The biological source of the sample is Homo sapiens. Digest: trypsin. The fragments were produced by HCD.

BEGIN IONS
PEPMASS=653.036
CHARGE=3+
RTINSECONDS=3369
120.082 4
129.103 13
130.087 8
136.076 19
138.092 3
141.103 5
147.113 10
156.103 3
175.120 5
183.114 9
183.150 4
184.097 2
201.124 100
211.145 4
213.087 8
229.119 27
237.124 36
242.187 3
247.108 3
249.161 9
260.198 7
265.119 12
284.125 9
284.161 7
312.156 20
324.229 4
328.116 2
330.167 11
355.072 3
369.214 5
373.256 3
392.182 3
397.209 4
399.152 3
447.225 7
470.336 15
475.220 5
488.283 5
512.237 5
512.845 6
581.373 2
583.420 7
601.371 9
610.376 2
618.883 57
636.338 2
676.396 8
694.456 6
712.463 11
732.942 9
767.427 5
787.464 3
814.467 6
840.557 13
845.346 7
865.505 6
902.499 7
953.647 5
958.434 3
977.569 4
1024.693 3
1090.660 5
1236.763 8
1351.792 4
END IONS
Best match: N[+0.9840]LTYIDPDALKELPLLK, 99%
Elemental formula: C91H149N19O28; Theoretical neutral mass: 1956.0819 Da; Matched intensity: 79%; Protein match: Thyrotropin receptor (TSHR, P16473); Residues the ladder does not order: N1-L2, P7-D8, P14-L15
What each peak is: y1-H2O (129.103), y1-NH3 (130.087), imm. Y (136.076), y1 (147.113), int. LP-CO (183.150), a2 (201.124), int. LP (211.145), int. DP (213.087), b2 (229.119), int. TY-CO (237.124), y2-H2O (242.187), int. TY-H2O (247.108), y2 (260.198), int. TY (265.119), int. PDA (284.125), b3-H2O (312.156), int. LPL (324.229), int. DPD (328.116), b3 (330.167), int. YID (392.182), int. PDAL (397.209), int. DPDA (399.152), y4 (470.336), b4-H2O (475.220), y9++ (512.845), y5 (583.420), y11-NH3++ (610.376), y11++ (618.883), y12++ (676.396), y6-H2O (694.456), y6 (712.463), y13++ (732.942), y14++ (814.467), y7 (840.557), y8 (953.647), y9 (1024.693), y11 (1236.763), y12 (1351.792)